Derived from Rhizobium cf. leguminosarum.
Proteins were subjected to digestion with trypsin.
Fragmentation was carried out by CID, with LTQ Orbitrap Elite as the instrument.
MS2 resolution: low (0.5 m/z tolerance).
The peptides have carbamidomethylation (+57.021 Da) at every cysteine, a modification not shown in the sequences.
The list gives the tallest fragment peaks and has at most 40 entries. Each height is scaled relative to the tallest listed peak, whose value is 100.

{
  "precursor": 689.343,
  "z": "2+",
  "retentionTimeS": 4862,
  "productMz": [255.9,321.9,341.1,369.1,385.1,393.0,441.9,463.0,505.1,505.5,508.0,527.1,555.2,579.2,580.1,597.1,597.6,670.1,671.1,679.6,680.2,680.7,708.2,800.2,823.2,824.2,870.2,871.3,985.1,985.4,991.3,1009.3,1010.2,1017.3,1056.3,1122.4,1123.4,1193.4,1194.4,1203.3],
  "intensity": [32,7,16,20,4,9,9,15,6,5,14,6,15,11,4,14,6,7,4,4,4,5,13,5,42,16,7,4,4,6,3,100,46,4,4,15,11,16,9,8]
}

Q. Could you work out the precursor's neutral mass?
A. The neutral mass is 1376.671 Da, from (m/z − 1.00728) × 2.

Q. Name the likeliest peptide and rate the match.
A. IAAIWDEADAFR (confidence 0.99)

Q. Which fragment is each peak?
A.
321.9: y2
393.0: y3
508.0: y4
579.2: y5
708.2: y6
823.2: y7
1009.3: y8
505.1: y8 2+
1122.4: y9
1193.4: y10
597.1: y10 2+
255.9: b3
369.1: b4
555.2: b5
670.1: b6
870.2: b8
985.4: b9
1056.3: b10
1203.3: b11
991.3: y8-H2O
341.1: a4
527.1: a5
680.2: precursor-H2O 2+
580.1: y5 13C
824.2: y7 13C
871.3: b8 13C
1010.2: y8 13C
1123.4: y9 13C
1194.4: y10 13C